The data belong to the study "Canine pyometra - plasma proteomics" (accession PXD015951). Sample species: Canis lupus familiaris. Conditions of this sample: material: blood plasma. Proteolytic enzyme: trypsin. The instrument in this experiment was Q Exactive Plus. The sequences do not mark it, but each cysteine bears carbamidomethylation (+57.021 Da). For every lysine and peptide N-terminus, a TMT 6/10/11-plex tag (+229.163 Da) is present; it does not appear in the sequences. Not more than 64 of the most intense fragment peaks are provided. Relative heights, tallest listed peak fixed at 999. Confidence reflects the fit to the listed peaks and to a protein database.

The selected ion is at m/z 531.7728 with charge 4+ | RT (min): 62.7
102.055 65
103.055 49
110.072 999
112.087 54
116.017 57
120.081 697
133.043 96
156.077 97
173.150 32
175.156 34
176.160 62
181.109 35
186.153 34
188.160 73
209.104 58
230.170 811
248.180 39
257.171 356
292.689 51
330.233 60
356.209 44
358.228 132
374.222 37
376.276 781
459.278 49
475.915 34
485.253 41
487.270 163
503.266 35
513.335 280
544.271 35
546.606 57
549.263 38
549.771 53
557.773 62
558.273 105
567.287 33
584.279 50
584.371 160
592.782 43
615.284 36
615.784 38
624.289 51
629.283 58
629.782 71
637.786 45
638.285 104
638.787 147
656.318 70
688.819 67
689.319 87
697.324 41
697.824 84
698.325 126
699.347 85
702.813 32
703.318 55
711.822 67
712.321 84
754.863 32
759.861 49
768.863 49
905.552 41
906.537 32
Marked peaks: no ion series assigned
Candidates: unknown
Neutral mass: 2123.062 Da